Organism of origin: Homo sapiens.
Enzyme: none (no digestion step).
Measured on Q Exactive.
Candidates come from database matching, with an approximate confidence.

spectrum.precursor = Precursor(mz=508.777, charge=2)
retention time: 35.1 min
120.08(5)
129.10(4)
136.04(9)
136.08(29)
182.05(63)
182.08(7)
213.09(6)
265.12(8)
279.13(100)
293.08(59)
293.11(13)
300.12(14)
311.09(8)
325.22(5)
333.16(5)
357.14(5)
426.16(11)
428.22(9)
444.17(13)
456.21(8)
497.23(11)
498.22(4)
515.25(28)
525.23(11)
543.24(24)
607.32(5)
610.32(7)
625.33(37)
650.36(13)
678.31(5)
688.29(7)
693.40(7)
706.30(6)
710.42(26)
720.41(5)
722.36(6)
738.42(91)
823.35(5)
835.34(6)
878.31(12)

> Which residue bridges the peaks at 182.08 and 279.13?
The peaks are 97.05 apart, matching proline (P) with residue mass 97.05.

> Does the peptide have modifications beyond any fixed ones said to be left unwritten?
No, nothing to report.

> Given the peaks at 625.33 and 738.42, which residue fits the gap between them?
Measured gap 113.09 versus residue mass 113.08: a match to leucine or isoleucine (L/I).

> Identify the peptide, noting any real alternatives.
  KPVGQDIPY (95%)

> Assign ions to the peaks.
136.08: immonium Y
182.08: y1
279.13: y2
325.22: b3
497.23: internal-PVGQD
607.32: b6-H2O
610.32: internal-PVGQDI
625.33: b6
710.42: a7
720.41: b7-H2O
738.42: b7

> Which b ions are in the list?
b3, b6 and b7.